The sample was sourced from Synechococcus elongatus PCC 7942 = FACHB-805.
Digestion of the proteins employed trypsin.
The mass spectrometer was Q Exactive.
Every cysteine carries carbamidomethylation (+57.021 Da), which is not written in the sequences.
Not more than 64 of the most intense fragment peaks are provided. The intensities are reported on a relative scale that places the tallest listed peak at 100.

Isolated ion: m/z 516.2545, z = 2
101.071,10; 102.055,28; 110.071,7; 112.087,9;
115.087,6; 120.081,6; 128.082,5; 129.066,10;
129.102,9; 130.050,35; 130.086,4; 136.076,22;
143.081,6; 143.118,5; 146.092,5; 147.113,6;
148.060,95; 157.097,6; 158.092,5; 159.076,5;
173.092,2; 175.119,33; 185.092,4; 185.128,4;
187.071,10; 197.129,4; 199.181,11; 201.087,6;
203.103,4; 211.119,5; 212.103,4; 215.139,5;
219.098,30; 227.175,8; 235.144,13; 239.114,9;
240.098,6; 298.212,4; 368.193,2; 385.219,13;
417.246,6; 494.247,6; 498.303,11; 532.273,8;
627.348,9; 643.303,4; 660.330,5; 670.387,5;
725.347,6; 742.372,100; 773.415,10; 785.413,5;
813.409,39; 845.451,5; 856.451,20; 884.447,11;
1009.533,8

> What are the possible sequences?
RVEIEDAAE (very high, 99%)

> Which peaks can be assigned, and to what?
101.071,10 [none]; 102.055,28 [Imm-E]; 110.071,7 [none]; 112.087,9 [Imm-R-NH3];
115.087,6 [int AA-CO]; 120.081,6 [none]; 128.082,5 [none]; 129.066,10 [none];
129.102,9 [none]; 130.050,35 [y1-H2O]; 130.086,4 [none]; 136.076,22 [none];
143.081,6 [int AA]; 143.118,5 [none]; 146.092,5 [none]; 147.113,6 [none];
148.060,95 [y1]; 157.097,6 [none]; 158.092,5 [none]; 159.076,5 [int DA-CO];
173.092,2 [none]; 175.119,33 [none]; 185.092,4 [none]; 185.128,4 [none];
187.071,10 [int DA]; 197.129,4 [none]; 199.181,11 [none]; 201.087,6 [y2-H2O];
203.103,4 [none]; 211.119,5 [none]; 212.103,4 [none]; 215.139,5 [none];
219.098,30 [y2]; 227.175,8 [none]; 235.144,13 [none]; 239.114,9 [none];
240.098,6 [none]; 298.212,4 [none]; 368.193,2 [b3-NH3]; 385.219,13 [b3];
417.246,6 [none]; 494.247,6 [none]; 498.303,11 [b4]; 532.273,8 [none];
627.348,9 [b5]; 643.303,4 [none]; 660.330,5 [none]; 670.387,5 [none];
725.347,6 [b6-NH3]; 742.372,100 [b6]; 773.415,10 [none]; 785.413,5 [a7];
813.409,39 [b7]; 845.451,5 [none]; 856.451,20 [a8]; 884.447,11 [b8];
1009.533,8 [none]

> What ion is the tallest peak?
The peak at m/z 742.372 comes from b6, that is, the first 6 residues (RVEIED), charge 1+.

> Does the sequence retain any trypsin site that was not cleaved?
Yes: after R1 (1 in all).